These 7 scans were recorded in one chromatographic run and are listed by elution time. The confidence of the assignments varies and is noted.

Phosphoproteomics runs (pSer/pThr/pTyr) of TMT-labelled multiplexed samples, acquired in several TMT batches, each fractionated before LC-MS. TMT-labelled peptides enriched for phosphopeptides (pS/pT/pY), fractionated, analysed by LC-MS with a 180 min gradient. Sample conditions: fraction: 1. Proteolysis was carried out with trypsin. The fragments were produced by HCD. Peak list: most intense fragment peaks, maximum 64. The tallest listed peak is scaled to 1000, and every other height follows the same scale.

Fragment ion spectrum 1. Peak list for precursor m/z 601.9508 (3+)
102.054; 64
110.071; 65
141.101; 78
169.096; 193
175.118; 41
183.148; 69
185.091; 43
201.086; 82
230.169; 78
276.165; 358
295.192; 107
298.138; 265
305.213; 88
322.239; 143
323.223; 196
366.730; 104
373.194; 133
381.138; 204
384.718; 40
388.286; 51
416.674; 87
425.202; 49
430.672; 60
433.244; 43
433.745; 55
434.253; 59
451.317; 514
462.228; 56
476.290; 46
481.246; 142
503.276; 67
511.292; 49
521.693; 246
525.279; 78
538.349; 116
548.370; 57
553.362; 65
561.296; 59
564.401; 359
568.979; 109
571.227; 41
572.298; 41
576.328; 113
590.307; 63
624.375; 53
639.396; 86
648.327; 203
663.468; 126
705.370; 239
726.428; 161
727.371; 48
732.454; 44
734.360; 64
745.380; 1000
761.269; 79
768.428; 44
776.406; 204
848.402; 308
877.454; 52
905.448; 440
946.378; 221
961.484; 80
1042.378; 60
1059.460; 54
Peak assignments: y1 = 175.118, y2 = 276.165, y4 = 462.228, y5 = 561.296, y6 = 648.327, y7 = 745.380, y7^2+ = 373.194, b6 = 946.378, b7 = 1059.460, y7-H2O = 727.371, b2-H3PO4 = 503.276, b3-H3PO4 = 590.307, b5-H3PO4 = 734.360, b6-H3PO4 = 848.402, b7-H3PO4 = 961.484, E immonium = 102.054, intact tag = 305.213
Possible identities:
  (+304.21)-S(+79.97)ESSGNLPSVADTR, uncertain
  (+304.21)-SES(+79.97)SGNLPSVADTR, outside chance
  (+304.21)-SESS(+79.97)GNLPSVADTR, outside chance
Neutral mass: 1802.831 Da

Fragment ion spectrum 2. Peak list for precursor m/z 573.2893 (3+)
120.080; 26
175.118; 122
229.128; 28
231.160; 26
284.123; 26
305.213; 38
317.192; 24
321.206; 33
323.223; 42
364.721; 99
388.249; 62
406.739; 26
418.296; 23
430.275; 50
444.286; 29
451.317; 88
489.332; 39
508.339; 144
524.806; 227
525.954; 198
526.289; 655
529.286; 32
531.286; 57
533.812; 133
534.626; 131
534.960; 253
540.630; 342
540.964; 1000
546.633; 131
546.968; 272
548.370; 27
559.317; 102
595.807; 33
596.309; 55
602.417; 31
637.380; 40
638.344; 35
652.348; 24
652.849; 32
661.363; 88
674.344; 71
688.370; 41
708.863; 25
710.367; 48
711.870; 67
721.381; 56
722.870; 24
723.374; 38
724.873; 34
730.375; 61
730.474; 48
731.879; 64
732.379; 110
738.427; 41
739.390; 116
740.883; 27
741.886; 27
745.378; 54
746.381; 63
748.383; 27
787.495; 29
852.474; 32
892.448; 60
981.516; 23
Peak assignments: y1 = 175.118, y3 = 317.192, y4 = 430.275, y5 = 559.317, y6 = 674.344, y7 = 745.378, y8 = 892.448, b1^2+ = 231.160, y2-NH3 = 229.128, b3-H3PO4^2+ = 321.206, b4-H3PO4^2+ = 364.721, b7-H3PO4^2+ = 531.286, b8-H3PO4^2+ = 595.807, b9-H3PO4^2+ = 652.348, precursor-H3PO4^3+ = 540.630, F immonium = 120.080, intact tag = 305.213, b9-H3PO4^2+ iso1 = 652.849
Possible identities:
  (+304.21)-RPT(+79.97)SFADELAAR, favoured
  (+304.21)-RPTS(+79.97)FADELAAR, outside chance
Neutral mass: 1716.846 Da

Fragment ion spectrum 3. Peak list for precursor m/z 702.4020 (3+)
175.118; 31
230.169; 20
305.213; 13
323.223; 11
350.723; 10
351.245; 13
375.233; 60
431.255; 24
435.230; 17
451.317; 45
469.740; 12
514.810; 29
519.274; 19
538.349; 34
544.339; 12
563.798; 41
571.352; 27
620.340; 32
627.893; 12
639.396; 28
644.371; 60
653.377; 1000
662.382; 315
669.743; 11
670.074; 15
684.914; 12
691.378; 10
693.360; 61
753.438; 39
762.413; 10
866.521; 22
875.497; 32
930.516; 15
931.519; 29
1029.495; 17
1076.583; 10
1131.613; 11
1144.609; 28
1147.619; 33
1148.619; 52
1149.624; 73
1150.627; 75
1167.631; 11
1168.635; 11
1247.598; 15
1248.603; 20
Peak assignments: y1 = 451.317, y2 = 538.349, y3 = 639.396, y4 = 753.438, y5 = 866.521, b5^2+ = 435.230, b8^2+ = 563.798, b9^2+ = 620.340, b4-H3PO4^2+ = 350.723, b6-H2O^2+ = 469.740, b7-H2O^2+ = 519.274, b8-H3PO4^2+ = 514.810, b9-H3PO4^2+ = 571.352, b10-H3PO4^2+ = 627.893, b11-H3PO4^2+ = 684.914, precursor-H3PO4^3+ = 669.743, intact tag = 305.213, precursor-H3PO4^3+ iso1 = 670.074
Possible identities:
  (+304.21)-RVS(+79.97)AASVALLNTSK(+304.21), probable
Mods: a TMTpro tag on the N-terminus, phosphorylation on S3 and a TMTpro tag on K14; Formula: C76[13C]14H160N21[15N]4O29P; Cleavages seen: 7 of 13; Neutral mass: 2104.184 Da

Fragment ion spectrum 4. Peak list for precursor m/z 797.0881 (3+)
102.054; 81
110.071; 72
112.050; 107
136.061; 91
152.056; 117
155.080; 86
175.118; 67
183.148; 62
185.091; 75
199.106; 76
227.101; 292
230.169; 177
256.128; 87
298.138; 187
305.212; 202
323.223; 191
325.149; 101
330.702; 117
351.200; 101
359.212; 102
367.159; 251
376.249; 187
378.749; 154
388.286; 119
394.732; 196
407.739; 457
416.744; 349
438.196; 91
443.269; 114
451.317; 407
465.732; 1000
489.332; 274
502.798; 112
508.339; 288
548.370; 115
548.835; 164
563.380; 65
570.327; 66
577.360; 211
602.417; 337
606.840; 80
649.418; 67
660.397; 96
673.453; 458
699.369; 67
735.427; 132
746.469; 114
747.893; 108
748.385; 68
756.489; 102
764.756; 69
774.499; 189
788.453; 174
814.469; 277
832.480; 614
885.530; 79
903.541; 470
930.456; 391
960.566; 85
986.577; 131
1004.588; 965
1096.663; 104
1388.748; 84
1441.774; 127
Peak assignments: y1 = 451.317, y2 = 508.339, y6 = 930.456, y6^2+ = 465.732, b1 = 376.249, b2 = 489.332, b3 = 602.417, b4 = 673.453, b5 = 774.499, b6 = 903.541, b7 = 1004.588, b11 = 1388.748, y3-H3PO4 = 577.360, y5-H3PO4 = 735.427, y6-H3PO4 = 832.480, y6-H3PO4^2+ = 416.744, b5-H2O = 756.489, b6-H2O = 885.530, b7-H2O = 986.577, b12-H2O = 1441.774, PG internal = 155.080, TP internal = 199.106, PE internal = 227.101, SAP internal = 256.128, PEA internal = 298.138, E immonium = 102.054, intact tag = 305.212
Possible identities:
  (+304.21)-ALLATETPEASAPGTS(+79.97)GK(+304.21), probable
  (+304.21)-ALLATETPEASAPGT(+79.97)SGK(+304.21), outside chance
Mods: a TMTpro tag on the N-terminus, phosphorylation on S16 and a TMTpro tag on K18; Formula: C88[13C]14H172N21[15N]4O37P; Cleavages seen: 11 of 17; Neutral mass: 2388.242 Da

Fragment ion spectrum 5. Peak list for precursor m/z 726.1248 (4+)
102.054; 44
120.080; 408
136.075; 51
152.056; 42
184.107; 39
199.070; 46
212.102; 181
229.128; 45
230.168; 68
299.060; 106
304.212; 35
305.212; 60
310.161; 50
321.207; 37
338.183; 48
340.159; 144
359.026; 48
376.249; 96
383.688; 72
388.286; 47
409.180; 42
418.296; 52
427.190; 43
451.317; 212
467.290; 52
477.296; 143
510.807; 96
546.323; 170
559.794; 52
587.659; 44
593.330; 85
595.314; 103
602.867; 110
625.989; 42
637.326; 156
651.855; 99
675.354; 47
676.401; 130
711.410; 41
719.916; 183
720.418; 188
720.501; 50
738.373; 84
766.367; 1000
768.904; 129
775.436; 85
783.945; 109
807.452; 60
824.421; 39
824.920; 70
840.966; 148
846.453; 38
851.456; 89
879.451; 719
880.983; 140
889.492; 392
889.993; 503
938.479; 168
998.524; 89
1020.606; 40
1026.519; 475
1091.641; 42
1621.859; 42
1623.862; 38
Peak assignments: y1 = 451.317, y2^2+ = 304.212, y3 = 720.501, y7^2+ = 559.794, y8^2+ = 595.314, y9^2+ = 651.855, y11^2+ = 768.904, y14^2+ = 938.479, y14^3+ = 625.989, b1 = 376.249, b2 = 477.296, b3 = 637.326, b4 = 766.367, b5 = 879.451, b6 = 1026.519, y6-H3PO4^2+ = 467.290, y7-H3PO4 = 1020.606, y7-H3PO4^2+ = 510.807, y8-H3PO4 = 1091.641, y8-H3PO4^2+ = 546.323, y9-H3PO4^2+ = 602.867, y10-H3PO4^2+ = 676.401, y11-H3PO4^2+ = 719.916, y12-H3PO4^2+ = 783.945, y12-NH3^2+ = 824.421, y13-H3PO4^2+ = 840.966, y14-H3PO4^2+ = 889.492, a4 = 738.373, a5 = 851.456, a6 = 998.524, PN-CO internal = 184.107, PN internal = 212.102, PNQ internal = 340.159, PNQS internal = 427.190, E immonium = 102.054, F immonium = 120.080, intact tag = 305.212, y11-H3PO4^2+ iso1 = 720.418, y12-NH3^2+ iso1 = 824.920, y14-H3PO4^2+ iso1 = 889.993
Possible identities:
  (+304.21)-ATC(+57.02)ELFPNQSFLASGSS(+79.97)IRK(+304.21), uncertain
  (+304.21)-ATC(+57.02)ELFPNQSFLASGS(+79.97)SIRK(+304.21), uncertain
  (+304.21)-ATC(+57.02)ELFPNQSFLAS(+79.97)GSSIRK(+304.21), outside chance
Neutral mass: 2900.470 Da

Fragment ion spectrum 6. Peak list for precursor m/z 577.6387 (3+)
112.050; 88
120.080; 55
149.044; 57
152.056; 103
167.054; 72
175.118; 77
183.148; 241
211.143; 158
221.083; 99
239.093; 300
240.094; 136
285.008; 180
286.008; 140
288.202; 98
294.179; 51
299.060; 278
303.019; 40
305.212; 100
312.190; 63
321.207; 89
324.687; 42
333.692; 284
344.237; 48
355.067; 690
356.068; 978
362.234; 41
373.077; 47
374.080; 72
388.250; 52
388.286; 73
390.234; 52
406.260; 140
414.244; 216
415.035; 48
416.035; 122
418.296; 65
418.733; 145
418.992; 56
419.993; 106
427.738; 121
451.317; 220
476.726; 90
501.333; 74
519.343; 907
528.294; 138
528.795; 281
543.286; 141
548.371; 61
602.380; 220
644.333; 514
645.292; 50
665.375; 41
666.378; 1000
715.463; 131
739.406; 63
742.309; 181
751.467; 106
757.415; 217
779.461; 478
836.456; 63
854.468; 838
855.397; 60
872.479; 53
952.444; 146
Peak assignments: y1 = 175.118, y2 = 288.202, y6 = 742.309, y7 = 855.397, y8 = 952.444, y8^2+ = 476.726, b1 = 406.260, b2 = 519.343, b3 = 666.378, b4 = 779.461, y4-H3PO4 = 414.244, y5-H3PO4 = 543.286, y6-H3PO4 = 644.333, y7-H3PO4 = 757.415, y8-H3PO4 = 854.468, y8-H3PO4^2+ = 427.738, b2-H2O = 501.333, b3-CH4SO = 602.380, b4-CH4SO = 715.463, a4 = 751.467, LP-CO internal = 183.148, LP internal = 211.143, PLT-H2O internal = 294.179, PLT internal = 312.190, intact tag = 305.212
Possible identities:
  (+304.21)-TLM(+15.99)LPLTEGS(+79.97)LR, secure
Mods: a TMTpro tag on the N-terminus, oxidation on M3 and phosphorylation on S10; Formula: C66[13C]7H129N16[15N]2O25PS; Cleavages seen: 8 of 11; Neutral mass: 1729.894 Da

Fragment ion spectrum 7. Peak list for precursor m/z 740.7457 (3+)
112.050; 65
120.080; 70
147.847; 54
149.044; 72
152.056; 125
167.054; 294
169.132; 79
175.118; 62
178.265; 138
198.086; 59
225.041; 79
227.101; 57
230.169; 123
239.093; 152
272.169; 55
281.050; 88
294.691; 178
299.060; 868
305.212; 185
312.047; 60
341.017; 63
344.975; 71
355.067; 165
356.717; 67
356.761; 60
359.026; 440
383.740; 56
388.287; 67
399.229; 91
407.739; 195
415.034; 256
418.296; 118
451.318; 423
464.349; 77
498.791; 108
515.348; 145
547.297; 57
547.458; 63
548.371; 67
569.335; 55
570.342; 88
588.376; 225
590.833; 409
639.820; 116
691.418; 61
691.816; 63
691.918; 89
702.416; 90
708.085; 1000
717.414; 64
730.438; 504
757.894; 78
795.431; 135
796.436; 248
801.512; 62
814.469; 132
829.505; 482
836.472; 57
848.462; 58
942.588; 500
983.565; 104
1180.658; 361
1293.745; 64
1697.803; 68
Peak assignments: y1 = 451.318, y2 = 588.376, y2^2+ = 294.691, y3 = 717.414, y4 = 814.469, y4^2+ = 407.739, y8^2+ = 639.820, b2 = 515.348, b4 = 730.438, b5 = 829.505, b6 = 942.588, y4-NH3^2+ = 399.229, y6-H3PO4^2+ = 498.791, y8-H3PO4 = 1180.658, y8-H3PO4^2+ = 590.833, y9-H3PO4 = 1293.745, b13-H3PO4^2+ = 836.472, a5 = 801.512, precursor-H3PO4^3+ = 708.085, PE internal = 227.101, intact tag = 305.212
Possible identities:
  (+304.21)-PLSQVLPSLS(+79.97)PEHK(+304.21), probable
  (+304.21)-PLSQVLPS(+79.97)LSPEHK(+304.21), outside chance
Mods: a TMTpro tag on the N-terminus, phosphorylation on S10 and a TMTpro tag on K14; Formula: C85[13C]14H165N20[15N]4O30P; Cleavages seen: 8 of 13; Neutral mass: 2219.215 Da